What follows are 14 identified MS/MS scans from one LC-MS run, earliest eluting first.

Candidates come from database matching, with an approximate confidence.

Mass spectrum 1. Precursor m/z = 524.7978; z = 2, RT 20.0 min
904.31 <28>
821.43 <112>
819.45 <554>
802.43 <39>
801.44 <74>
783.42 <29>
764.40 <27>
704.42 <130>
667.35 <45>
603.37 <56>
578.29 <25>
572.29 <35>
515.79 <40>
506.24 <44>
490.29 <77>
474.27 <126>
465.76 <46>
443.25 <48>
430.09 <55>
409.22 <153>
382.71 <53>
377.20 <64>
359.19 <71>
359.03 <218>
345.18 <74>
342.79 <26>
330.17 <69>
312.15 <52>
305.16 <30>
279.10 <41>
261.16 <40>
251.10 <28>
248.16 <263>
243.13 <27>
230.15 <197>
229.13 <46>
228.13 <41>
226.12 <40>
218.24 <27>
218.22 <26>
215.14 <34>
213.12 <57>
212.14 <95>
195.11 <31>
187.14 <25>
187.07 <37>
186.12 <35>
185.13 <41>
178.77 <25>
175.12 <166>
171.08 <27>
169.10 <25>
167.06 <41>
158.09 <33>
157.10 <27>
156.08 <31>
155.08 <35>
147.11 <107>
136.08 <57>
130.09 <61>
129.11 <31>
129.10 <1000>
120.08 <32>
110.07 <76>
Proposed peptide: TKDTLLETK
ID confidence: 0.99
Modified residues: none
Elemental formula: C45H81N11O17
Calculated monoisotopic mass: 1047.5812 Da
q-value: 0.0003
Identified fragments: y1 147.11 | y2 248.16 | y3 377.20 | y4 490.29 | y5 603.37 | y6 704.42 | y7 819.45 | y8++ 474.27 | b2 230.15 | b3 345.18 | b7 801.44 | y1-H2O 129.10 | y1-NH3 130.09 | y3-H2O 359.19 | y8-NH3++ 465.76 | b2-H2O 212.14 | b2-NH3 213.12 | b7-H2O 783.42 | prec-H2O++ 515.79 | internal TL-CO 187.14 | internal TL 215.14 | internal LE 243.13 | internal DTL-H2O 312.15 | internal DTL 330.17 | internal DTLL 443.25

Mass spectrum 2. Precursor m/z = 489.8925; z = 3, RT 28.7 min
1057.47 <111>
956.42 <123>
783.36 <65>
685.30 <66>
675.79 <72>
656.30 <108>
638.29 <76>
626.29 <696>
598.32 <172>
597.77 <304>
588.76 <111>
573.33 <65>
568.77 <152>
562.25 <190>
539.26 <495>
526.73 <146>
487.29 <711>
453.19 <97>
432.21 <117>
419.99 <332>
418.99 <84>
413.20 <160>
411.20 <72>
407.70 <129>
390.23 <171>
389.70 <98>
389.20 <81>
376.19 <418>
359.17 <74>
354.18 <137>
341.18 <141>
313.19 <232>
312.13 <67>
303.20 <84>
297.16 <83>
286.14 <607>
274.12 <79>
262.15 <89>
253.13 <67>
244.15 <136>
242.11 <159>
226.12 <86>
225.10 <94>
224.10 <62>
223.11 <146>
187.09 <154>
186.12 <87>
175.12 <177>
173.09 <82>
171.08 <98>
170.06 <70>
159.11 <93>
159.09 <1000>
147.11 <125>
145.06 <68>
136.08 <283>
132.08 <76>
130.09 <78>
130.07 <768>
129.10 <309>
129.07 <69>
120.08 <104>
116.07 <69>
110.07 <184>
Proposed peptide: VSSHTGSWSYNSR
ID confidence: 0.99
Modified residues: none
Elemental formula: C62H90N20O22
Calculated monoisotopic mass: 1466.6539 Da
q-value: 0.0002
Identified fragments: y1 175.12 | y2 262.15 | y3 376.19 | y4 539.26 | y5 626.29 | y8 956.42 | y9 1057.47 | y10++ 597.77 | b4 411.20 | b7 656.30 | y3-NH3 359.17 | y10-H2O++ 588.76 | y12-H2O++ 675.79 | b7-H2O 638.29 | a2 159.11 | internal SSH 312.13 | imm(H) 110.07 | imm(Y) 136.08 | imm(W) 159.09

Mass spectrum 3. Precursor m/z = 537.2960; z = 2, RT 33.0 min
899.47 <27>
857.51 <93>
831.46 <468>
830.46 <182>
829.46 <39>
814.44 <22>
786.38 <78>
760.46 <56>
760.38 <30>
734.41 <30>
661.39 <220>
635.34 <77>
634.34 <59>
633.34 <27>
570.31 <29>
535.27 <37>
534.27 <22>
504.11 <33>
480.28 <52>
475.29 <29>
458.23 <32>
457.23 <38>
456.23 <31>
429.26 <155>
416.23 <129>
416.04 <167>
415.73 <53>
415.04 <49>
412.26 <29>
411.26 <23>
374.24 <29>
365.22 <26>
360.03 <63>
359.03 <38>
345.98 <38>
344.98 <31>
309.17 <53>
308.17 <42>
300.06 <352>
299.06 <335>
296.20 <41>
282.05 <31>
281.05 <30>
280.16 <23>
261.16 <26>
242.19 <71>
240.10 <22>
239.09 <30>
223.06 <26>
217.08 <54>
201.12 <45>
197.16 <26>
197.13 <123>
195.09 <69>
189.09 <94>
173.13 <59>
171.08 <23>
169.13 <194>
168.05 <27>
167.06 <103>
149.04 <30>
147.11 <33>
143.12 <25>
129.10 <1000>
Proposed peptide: SEPVSVTGAVK
ID confidence: 0.90
Modified residues: none
Elemental formula: C46H80N12O17
Calculated monoisotopic mass: 1072.5764 Da
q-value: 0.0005
Identified fragments: y1 147.11 | y4 374.24 | y5 475.29 | y7 661.39 | y8 760.46 | y9 857.51 | y9++ 429.26 | b2 217.08 | y1-H2O 129.10 | a2 189.09

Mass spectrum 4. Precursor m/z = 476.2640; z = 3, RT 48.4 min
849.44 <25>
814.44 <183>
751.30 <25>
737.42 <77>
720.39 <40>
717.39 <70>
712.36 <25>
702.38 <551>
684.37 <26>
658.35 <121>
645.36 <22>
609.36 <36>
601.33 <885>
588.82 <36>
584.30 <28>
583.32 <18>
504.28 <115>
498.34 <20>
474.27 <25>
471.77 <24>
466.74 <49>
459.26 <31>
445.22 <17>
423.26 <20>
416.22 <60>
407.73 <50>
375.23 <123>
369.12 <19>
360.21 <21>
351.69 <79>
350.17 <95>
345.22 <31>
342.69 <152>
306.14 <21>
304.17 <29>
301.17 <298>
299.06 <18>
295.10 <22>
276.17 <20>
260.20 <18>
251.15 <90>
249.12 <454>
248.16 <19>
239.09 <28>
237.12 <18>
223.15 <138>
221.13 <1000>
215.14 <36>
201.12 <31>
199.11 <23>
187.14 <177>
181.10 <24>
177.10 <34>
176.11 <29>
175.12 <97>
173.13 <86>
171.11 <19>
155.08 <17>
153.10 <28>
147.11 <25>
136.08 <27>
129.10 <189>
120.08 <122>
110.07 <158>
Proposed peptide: HISFKPGSVEGIR
ID confidence: 0.99
Modified residues: none
Elemental formula: C64H103N19O18
Calculated monoisotopic mass: 1425.7728 Da
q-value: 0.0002
Identified fragments: y1 175.12 | y3 345.22 | y4 474.27 | y7 717.39 | y8 814.44 | y8++ 407.73 | y9++ 471.77 | y11++ 588.82 | y12++ 645.36 | b2 251.15 | a2 223.15 | imm(H) 110.07 | imm(F) 120.08
Further peaks fit a co-eluting peptide: TFTPESLR, charge 2, m/z 475.75; its peaks: b2 249.12 | b3 350.17 | y3 375.23 | y4 504.28 | y5 601.33 | y6 702.38 | y7 849.44

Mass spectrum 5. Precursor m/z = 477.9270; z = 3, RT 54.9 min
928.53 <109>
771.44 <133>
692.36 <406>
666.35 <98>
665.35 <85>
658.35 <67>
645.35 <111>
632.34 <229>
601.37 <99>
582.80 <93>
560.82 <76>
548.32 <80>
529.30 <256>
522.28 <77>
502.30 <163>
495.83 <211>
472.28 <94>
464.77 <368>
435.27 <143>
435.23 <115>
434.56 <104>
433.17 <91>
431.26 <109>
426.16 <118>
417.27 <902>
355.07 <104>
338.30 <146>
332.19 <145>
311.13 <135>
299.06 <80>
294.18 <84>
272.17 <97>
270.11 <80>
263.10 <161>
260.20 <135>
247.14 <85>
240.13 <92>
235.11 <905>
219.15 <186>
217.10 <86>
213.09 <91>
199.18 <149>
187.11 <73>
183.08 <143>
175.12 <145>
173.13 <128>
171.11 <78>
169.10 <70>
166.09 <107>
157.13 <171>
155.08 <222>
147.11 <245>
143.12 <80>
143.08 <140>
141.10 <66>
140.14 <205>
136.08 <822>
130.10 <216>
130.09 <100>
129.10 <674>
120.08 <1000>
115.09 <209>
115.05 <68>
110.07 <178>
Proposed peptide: AAFVDPAKPSMGIK
ID confidence: 0.90
Modified residues: none
Elemental formula: C65H106N16O18S
Calculated monoisotopic mass: 1430.7592 Da
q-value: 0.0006
Identified fragments: y1 147.11 | y2 260.20 | y6 632.34 | y9 928.53 | y9++ 464.77 | y10++ 522.28 | y12++ 645.35 | b2 143.08 | y1-H2O 129.10 | y1-NH3 130.09 | a2 115.09 | imm(F) 120.08
Further peaks fit a co-eluting peptide: KLYC(+57.02)VYVAVGQK, charge 3, m/z 476.60; its peaks: y3 332.19 | y4 431.26 | y5 502.30 | y6 601.37

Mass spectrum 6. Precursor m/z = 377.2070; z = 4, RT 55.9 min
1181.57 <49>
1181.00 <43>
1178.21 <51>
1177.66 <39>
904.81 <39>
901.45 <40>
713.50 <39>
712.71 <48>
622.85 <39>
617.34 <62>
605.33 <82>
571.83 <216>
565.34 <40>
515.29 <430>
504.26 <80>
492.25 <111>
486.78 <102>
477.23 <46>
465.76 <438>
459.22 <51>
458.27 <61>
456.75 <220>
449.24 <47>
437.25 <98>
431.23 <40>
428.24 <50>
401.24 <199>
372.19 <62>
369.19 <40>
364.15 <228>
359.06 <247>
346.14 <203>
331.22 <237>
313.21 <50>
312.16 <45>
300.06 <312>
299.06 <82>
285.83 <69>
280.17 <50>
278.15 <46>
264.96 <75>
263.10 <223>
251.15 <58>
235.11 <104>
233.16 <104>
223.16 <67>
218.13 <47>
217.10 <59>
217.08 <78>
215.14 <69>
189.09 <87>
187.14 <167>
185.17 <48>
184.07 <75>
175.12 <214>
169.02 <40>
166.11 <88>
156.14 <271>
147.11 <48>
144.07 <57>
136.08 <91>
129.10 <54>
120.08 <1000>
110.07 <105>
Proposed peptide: FDTLVEK(+114.04)IDRR
ID confidence: 0.99
Modified residues: a diglycine remnant of ubiquitin on K7
Elemental formula: C65H108N20O21
Calculated monoisotopic mass: 1504.7998 Da
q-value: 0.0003
Identified fragments: y1 175.12 | y2 331.22 | y2++ 166.11 | y4++ 280.17 | y5++ 401.24 | y6++ 465.76 | y7++ 515.29 | y8++ 571.83 | b2 263.10 | b3 364.15 | b4 477.23 | y2-H2O 313.21 | y6-H2O++ 456.75 | b3-H2O 346.14 | b4-H2O 459.22 | a2 235.11 | a4 449.24 | internal TL-CO 187.14 | internal DT-CO 189.09 | internal TL 215.14 | internal DT 217.08 | internal EK(+114.04) 372.19 | imm(F) 120.08

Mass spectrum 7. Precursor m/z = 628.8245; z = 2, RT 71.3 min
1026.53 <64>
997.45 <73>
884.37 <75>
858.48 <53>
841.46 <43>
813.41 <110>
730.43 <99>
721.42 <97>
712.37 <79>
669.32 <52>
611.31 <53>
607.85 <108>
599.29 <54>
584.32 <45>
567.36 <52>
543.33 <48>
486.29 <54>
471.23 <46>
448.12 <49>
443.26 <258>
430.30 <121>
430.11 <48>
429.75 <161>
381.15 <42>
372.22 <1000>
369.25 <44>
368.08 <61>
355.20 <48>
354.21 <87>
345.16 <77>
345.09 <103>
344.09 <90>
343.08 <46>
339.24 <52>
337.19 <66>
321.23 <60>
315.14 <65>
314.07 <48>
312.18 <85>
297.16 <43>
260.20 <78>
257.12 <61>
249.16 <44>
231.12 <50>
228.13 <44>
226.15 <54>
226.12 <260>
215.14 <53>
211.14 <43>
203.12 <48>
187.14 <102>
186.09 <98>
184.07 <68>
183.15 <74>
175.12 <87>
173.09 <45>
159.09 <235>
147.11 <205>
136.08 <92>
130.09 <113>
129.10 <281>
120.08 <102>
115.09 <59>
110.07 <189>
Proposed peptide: (-17.03)-QTWQYHGIIK
ID confidence: 0.99
Modified residues: cyclisation to pyroglutamate on the N-terminus
Elemental formula: C60H85N15O15
Calculated monoisotopic mass: 1255.6350 Da
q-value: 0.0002
Identified fragments: y1 147.11 | y2 260.20 | y4 430.30 | y5 567.36 | y6 730.43 | y7 858.48 | y7++ 429.75 | b7 884.37 | b8 997.45 | y1-H2O 129.10 | y1-NH3 130.09 | y7-NH3 841.46 | b3-H2O 381.15 | internal YHGI 471.23 | imm(H) 110.07 | imm(Y) 136.08 | imm(W) 159.09

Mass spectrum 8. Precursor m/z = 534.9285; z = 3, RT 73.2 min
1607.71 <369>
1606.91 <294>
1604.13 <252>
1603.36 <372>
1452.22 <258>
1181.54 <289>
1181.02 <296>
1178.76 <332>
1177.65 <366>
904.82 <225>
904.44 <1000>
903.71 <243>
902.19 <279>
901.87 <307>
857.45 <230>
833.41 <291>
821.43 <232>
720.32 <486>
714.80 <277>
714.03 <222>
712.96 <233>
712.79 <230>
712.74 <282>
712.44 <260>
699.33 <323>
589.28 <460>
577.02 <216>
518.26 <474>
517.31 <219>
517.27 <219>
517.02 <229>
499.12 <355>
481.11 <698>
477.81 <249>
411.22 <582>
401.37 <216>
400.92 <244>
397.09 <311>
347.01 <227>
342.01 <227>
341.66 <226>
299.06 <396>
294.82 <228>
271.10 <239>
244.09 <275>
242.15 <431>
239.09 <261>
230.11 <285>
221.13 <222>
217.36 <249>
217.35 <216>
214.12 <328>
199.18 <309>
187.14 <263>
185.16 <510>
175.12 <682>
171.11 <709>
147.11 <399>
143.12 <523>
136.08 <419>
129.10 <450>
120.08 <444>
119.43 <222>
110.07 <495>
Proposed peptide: VNEGDAIALMYNHR
ID confidence: 0.90
Modified residues: none
Elemental formula: C68H107N21O22S
Calculated monoisotopic mass: 1601.7620 Da
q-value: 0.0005
Identified fragments: y1 175.12 | y4 589.28 | y5 720.32 | y6 833.41 | y7 904.44 | b2 214.12 | b7 699.33 | internal GDA 244.09 | imm(H) 110.07 | imm(Y) 136.08

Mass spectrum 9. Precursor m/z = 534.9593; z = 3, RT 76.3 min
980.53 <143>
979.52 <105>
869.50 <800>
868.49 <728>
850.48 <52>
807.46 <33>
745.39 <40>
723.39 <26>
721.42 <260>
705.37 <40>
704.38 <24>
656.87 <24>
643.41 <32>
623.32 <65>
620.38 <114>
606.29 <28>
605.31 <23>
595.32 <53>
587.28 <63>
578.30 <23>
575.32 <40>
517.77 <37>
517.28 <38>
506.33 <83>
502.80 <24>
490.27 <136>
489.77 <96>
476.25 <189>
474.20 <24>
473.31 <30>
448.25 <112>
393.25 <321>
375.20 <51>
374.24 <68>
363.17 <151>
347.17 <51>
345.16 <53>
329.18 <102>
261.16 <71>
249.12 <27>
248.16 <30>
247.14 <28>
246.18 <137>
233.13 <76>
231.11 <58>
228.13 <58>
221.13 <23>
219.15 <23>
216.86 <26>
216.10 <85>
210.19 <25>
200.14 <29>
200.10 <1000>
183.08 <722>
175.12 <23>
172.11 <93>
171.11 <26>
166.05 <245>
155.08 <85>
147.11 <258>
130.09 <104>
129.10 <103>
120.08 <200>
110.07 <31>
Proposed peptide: IGPYHSFSAGLVIGGK
ID confidence: 0.90
Modified residues: none
Elemental formula: C75H115N19O20
Calculated monoisotopic mass: 1601.8566 Da
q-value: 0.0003
Identified fragments: y1 147.11 | y3 261.16 | y4 374.24 | y5 473.31 | y7 643.41 | y15++ 745.39 | b2 171.11 | y1-H2O 129.10 | y1-NH3 130.09 | imm(H) 110.07 | imm(F) 120.08

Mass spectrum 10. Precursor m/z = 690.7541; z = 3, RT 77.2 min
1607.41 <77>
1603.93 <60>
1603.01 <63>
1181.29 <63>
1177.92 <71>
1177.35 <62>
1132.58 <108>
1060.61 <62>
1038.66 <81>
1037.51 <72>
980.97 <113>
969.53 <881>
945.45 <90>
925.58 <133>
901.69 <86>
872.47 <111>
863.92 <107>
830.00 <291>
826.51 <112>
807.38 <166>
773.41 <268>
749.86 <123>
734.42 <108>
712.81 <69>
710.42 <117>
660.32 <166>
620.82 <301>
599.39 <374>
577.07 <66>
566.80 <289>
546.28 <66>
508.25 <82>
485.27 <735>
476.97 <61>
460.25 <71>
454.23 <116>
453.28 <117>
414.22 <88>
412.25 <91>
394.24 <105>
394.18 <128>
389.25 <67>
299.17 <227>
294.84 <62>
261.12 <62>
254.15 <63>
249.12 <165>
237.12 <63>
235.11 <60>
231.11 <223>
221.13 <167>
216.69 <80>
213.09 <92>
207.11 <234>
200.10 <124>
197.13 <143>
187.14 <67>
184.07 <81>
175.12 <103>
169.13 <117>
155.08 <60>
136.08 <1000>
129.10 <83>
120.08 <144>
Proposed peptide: QAVIPPQQGLIVVQPLK(+114.04)K
ID confidence: 0.85
Competing matches: QAVIPPQQGLIVVQPLKK(+114.04) (0.15)
Modified residues: a diglycine remnant of ubiquitin on K17
Elemental formula: C95H164N26O25
Calculated monoisotopic mass: 2069.2361 Da
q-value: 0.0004
Identified fragments under the best match: y2 389.25 | y4 599.39 | y6 826.51 | y7 925.58 | y8 1038.66 | y14++ 830.00 | b2 200.10 | b3 299.17 | b4 412.25 | b7 734.42 | y1-H2O 129.10 | y5-NH3 710.42 | b4-H2O 394.24

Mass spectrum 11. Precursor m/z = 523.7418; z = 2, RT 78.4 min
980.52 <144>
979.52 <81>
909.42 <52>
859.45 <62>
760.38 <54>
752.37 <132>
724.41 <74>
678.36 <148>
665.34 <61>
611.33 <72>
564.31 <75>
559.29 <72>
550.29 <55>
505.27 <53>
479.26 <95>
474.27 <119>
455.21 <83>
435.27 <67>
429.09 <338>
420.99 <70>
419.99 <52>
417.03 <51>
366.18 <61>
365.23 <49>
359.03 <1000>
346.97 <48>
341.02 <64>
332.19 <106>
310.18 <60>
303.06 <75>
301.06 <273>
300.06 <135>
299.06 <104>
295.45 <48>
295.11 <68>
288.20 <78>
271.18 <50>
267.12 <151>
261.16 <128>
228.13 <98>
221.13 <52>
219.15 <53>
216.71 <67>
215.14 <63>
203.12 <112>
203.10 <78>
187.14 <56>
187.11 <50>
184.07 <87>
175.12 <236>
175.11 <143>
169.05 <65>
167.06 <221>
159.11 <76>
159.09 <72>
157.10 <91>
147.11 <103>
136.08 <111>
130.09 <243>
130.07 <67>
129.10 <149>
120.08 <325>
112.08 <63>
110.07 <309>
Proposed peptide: M(+15.99)FSWFAGGK
ID confidence: 0.99
Modified residues: oxidation on M1
Elemental formula: C50H67N11O12S
Calculated monoisotopic mass: 1045.4691 Da
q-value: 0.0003
Identified fragments: y1 147.11 | y3 261.16 | y4 332.19 | y5 479.26 | y6 665.34 | y7 752.37 | b2 295.11 | y1-H2O 129.10 | y1-NH3 130.09 | y2-NH3 187.11 | a2 267.12 | imm(F) 120.08 | imm(W) 159.09

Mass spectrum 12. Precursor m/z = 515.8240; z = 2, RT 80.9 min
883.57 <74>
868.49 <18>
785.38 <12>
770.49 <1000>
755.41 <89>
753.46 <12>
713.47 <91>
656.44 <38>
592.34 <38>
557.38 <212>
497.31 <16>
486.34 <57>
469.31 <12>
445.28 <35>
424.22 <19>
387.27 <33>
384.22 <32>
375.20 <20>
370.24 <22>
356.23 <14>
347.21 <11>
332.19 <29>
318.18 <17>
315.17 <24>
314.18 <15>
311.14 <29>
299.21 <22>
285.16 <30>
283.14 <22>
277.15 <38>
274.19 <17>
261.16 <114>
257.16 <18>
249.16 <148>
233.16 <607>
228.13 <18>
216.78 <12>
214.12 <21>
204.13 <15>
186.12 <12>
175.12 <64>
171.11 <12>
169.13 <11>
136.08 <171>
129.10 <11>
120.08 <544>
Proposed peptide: FLGGVAVIVR
ID confidence: 0.99
Modified residues: none
Elemental formula: C49H83N13O11
Calculated monoisotopic mass: 1029.6335 Da
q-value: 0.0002
Identified fragments: y1 175.12 | y2 274.19 | y3 387.27 | y4 486.34 | y5 557.38 | y6 656.44 | y7 713.47 | y8 770.49 | y9 883.57 | b2 261.16 | b3 318.18 | b4 375.20 | y2-NH3 257.16 | y3-NH3 370.24 | y4-NH3 469.31 | y8-NH3 753.46 | a2 233.16 | a4 347.21 | internal LG 171.11 | internal GGV 214.12 | internal LGG 228.13 | internal GGVA 285.16 | imm(F) 120.08
Further peaks fit a co-eluting peptide: YLYFLQGK, charge 2, m/z 516.28; its peaks: y2 204.13 | b2 277.15 | y3 332.19 | y4 445.28 | y5 592.34 | y6 755.41 | y7 868.49

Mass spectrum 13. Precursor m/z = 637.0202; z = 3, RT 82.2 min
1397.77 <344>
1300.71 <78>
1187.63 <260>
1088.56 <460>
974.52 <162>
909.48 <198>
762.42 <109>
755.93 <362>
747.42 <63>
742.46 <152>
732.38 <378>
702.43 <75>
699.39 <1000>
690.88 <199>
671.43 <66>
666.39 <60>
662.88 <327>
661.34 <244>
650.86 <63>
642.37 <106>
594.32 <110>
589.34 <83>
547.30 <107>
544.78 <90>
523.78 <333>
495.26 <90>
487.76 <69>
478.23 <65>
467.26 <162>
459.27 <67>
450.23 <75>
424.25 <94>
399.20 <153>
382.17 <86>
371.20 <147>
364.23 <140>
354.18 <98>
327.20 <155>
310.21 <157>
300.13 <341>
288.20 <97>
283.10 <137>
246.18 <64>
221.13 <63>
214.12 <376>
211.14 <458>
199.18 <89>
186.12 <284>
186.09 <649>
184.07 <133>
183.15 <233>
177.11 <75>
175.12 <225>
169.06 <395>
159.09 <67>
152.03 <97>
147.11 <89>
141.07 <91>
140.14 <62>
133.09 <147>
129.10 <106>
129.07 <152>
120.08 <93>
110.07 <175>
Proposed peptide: GQNVLPLVNK(+114.04)ANC(+57.02)VLR
ID confidence: 0.99
Modified residues: a diglycine remnant of ubiquitin on K10 and carbamidomethylation on C13
Elemental formula: C81H141N27O24S
Calculated monoisotopic mass: 1908.0363 Da
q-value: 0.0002
Identified fragments: y1 175.12 | y2 288.20 | y4 547.30 | y5 661.34 | y6 732.38 | y7 974.52 | y7++ 487.76 | y8 1088.56 | y8++ 544.78 | y9 1187.63 | y9++ 594.32 | y10 1300.71 | y10++ 650.86 | y11 1397.77 | y11++ 699.39 | y12++ 755.93 | b2 186.09 | b3 300.13 | b4 399.20 | b10++ 589.34 | y11-NH3++ 690.88 | y12-NH3++ 747.42 | b2-NH3 169.06 | b3-NH3 283.10 | b4-NH3 382.17 | b5-NH3 495.26 | a4 371.20 | internal LP-CO 183.15 | internal NV-CO 186.12 | internal LP 211.14 | internal NV 214.12 | internal VLP 310.21 | internal NVL 327.20 | internal NVLP 424.25 | internal PLVNK(+114.04) 666.39

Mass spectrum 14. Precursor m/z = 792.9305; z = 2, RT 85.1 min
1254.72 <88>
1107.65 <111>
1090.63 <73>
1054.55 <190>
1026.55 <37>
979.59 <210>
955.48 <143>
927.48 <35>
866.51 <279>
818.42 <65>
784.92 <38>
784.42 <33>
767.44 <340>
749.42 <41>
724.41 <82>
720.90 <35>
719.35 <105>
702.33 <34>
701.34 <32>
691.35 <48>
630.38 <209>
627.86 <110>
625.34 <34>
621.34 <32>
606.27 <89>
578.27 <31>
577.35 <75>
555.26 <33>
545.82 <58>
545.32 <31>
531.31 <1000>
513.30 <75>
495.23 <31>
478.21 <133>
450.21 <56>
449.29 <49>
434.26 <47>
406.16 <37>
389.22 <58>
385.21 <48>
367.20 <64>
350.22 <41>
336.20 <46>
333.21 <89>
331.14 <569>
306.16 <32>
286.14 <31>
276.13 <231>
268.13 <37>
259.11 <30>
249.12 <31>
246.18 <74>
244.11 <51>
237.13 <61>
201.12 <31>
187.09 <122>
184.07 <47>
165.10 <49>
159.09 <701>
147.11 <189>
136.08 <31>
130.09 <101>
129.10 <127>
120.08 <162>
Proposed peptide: SGWFQLVHVPTSVK
ID confidence: 0.99
Modified residues: none
Elemental formula: C75H113N19O19
Calculated monoisotopic mass: 1583.8460 Da
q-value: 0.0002
Identified fragments: y1 147.11 | y2 246.18 | y3 333.21 | y4 434.26 | y5 531.31 | y6 630.38 | y7 767.44 | y8 866.51 | y9 979.59 | y10 1107.65 | y11 1254.72 | y11++ 627.86 | y12++ 720.90 | y13++ 749.42 | b3 331.14 | b4 478.21 | b5 606.27 | b6 719.35 | b7 818.42 | b8 955.48 | b9 1054.55 | y1-H2O 129.10 | y1-NH3 130.09 | y5-H2O 513.30 | y10-NH3 1090.63 | y10-H2O++ 545.32 | y10-NH3++ 545.82 | b6-H2O 701.34 | b6-NH3 702.33 | a4 450.21 | a5 578.27 | a6 691.35 | a8 927.48 | a9 1026.55 | internal VH 237.13 | internal GW 244.11 | internal PTS-H2O 268.13 | internal FQ 276.13 | internal PTS 286.14 | internal VHV 336.20 | internal LVH 350.22 | internal VPTS 385.21 | internal FQL 389.22 | internal LVHV 449.29 | imm(F) 120.08 | imm(W) 159.09

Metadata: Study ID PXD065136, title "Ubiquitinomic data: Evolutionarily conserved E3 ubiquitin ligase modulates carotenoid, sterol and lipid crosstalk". The analysed material came from Phaffia rhodozyma. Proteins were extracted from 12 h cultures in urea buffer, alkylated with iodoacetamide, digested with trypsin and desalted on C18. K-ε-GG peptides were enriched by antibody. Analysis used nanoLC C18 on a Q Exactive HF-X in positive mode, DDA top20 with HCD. Recorded for this sample: strain: CBS 6938; material: cells; time: 12 h culture; extract: K-ε-GG ubiquitin remnant peptide enrichment. Enzyme used for proteolysis: trypsin. Data were collected with HCD fragmentation on Q Exactive HF-X.